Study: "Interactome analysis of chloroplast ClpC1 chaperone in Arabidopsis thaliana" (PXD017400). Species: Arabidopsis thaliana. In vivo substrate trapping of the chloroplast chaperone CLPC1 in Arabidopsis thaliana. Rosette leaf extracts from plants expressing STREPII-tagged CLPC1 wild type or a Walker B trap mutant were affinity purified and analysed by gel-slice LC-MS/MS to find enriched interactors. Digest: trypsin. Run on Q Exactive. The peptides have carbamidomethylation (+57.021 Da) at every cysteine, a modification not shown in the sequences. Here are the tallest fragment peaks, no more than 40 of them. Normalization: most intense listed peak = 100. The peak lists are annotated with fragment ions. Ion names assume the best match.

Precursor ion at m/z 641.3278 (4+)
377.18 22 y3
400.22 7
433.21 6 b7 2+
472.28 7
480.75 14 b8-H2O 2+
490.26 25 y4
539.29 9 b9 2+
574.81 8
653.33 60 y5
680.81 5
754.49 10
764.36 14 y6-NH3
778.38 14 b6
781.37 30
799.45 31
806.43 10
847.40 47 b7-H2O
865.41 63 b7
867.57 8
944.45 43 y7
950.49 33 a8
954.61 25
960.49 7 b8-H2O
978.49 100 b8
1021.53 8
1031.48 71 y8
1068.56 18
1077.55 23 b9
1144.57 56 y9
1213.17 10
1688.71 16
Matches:
* LRYTDESLVAAAQLSYQYISDR, probability 0.99
Mass error: +2.3 ppm
Explained intensity: 76%
Cleavages seen: 10 of 21
Protein match: Chaperone protein ClpC1, chloroplastic (CLPC1, Q9FI56)
Position in protein: 458-479
Taxon: Arabidopsis thaliana
Neutral mass: 2561.282 Da